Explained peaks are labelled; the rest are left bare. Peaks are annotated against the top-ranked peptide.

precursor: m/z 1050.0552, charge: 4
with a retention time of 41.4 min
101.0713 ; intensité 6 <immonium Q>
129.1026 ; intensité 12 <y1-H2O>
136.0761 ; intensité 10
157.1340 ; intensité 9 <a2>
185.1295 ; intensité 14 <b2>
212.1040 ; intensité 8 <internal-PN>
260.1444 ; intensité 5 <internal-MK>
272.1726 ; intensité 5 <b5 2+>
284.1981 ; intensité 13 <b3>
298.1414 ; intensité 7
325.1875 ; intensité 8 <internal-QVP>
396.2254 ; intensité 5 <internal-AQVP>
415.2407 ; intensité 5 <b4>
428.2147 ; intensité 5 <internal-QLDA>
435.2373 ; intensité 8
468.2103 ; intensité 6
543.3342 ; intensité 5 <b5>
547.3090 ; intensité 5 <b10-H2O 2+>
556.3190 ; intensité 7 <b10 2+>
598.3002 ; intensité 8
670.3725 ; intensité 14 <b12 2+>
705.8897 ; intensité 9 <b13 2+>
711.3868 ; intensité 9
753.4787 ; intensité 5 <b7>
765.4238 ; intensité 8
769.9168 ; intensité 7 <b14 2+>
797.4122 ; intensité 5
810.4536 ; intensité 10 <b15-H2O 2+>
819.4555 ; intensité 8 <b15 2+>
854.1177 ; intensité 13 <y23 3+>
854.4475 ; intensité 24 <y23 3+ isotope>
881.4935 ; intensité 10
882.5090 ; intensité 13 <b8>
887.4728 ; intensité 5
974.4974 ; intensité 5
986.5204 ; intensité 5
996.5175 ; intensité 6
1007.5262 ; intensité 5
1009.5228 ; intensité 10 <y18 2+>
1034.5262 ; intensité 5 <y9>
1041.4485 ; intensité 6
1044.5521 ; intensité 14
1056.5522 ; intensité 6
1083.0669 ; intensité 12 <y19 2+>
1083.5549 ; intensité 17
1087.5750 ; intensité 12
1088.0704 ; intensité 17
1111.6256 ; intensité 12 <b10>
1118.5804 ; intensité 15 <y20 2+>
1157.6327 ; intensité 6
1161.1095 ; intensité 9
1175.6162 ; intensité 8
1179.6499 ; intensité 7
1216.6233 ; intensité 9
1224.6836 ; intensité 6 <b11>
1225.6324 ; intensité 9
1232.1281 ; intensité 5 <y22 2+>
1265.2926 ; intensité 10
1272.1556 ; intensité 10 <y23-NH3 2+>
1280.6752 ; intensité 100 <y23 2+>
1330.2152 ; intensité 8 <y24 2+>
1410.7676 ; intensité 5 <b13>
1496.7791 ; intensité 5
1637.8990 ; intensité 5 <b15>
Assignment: ALVMKPIETQLDAQVPNLAFAEENIAIKDDLMGRDSLK (strong, 90%)
Modifications: none
Molecular formula: C184H306N48O59S2
Calculated monoisotopic mass: 4196.1861 Da
Precursor error: +1.3 ppm
Intensity explained: 64%
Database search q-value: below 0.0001
Protein match: Pyruvate:ferredoxin oxidoreductase (poR, Q726T1)
Position in protein: 760-797
Organism: Nitratidesulfovibrio vulgaris
Measured neutral mass: 4196.192 Da
Order not fixed by the main ion series: A1-L2, P6-I7, T9-Q10, N17-L18, A21-D29, D30-K38

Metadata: Species listed for the study: Nitratidesulfovibrio vulgaris str. Hildenborough and Methanococcus maripaludis S2. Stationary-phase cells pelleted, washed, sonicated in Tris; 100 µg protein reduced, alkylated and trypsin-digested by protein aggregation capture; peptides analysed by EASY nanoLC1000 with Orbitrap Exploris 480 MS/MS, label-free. Sample conditions: material: whole cells; medium: CCMA medium, anaerobic, 37 °C; time: stationary phase. Protease for the digest: trypsin. Spectra were recorded on Orbitrap Exploris 480 using HCD fragmentation.